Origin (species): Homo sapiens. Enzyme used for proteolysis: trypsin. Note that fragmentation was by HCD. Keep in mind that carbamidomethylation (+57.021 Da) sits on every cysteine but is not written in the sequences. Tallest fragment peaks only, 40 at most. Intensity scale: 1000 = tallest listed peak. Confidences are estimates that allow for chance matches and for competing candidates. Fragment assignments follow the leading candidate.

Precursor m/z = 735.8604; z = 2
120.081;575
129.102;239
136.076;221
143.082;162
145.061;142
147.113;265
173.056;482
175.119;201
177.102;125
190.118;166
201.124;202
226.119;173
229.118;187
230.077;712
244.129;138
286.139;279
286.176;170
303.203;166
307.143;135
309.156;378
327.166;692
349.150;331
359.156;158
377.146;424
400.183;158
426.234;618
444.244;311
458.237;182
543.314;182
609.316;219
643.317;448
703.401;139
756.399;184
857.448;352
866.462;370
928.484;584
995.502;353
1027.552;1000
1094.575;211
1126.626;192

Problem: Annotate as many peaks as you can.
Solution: 147.113 y1; 703.401 y6; 866.462 y7; 995.502 y8; 1094.575 y9; 173.056 b1; 230.077 b2; 377.146 b3; 129.102 y1-H2O; 145.061 a1; 349.150 a3; 359.156 internal TEQ; 120.081 imm(F); 136.076 imm(Y)

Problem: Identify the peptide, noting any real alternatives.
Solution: (carb)-EGFVEYTEQVVK (99%)

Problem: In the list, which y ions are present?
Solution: y1, y6, y7, y8 and y9.

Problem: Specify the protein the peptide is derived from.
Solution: Importin-5 (IPO5, O00410), residues 694 to 705; the same sequence is also encoded elsewhere (other genes: 1).